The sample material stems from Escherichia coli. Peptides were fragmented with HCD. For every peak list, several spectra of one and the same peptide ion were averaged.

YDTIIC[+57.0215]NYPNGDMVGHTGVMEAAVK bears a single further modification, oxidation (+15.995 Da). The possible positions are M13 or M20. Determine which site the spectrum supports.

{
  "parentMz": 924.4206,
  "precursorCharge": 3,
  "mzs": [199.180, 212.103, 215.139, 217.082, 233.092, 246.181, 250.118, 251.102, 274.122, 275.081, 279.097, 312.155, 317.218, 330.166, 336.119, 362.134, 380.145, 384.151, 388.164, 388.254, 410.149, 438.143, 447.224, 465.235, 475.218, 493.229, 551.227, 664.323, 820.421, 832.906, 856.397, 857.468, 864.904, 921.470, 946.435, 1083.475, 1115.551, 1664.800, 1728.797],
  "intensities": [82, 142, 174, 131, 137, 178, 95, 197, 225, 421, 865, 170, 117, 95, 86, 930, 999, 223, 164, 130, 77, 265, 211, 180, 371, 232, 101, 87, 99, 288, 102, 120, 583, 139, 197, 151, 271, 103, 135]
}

The modified site is M20, giving YDTIIC[+57.0215]NYPNGDMVGHTGVM[+15.9949]EAAVK. There is a fit between y8 at 820.421, y9 at 921.470 and y11 at 1115.551 and M20, and none between y8 at 820.421, y9 at 921.470 and y11 at 1115.551 and M13.

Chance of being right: 0.99
What each peak is: y2 at 246.181; y3 at 317.218; y4 at 388.254; y8 at 820.421; y9 at 921.470; y11 at 1115.551; y17 at 1728.797; y17²⁺ at 864.904; y18²⁺ at 946.435; y20²⁺ at 1083.475; b2 at 279.097; b3 at 380.145; b4 at 493.229; y9-CH4SO at 857.468; y17-CH4SO at 1664.800; y17-CH4SO²⁺ at 832.906; y17-NH3²⁺ at 856.397; b3-H2O at 362.134; b4-H2O at 475.218; a2 at 251.102; a4 at 465.235; internal-PN at 212.103; internal-TI at 215.139; internal-DT at 217.082; internal-IC[+57.0215] at 274.122; internal-C[+57.0215]N at 275.081; internal-DTI-H2O at 312.155; internal-DTI at 330.166; internal-PNGD at 384.151; internal-IC[+57.0215]N at 388.164; internal-C[+57.0215]NY at 438.143; internal-IC[+57.0215]NY at 551.227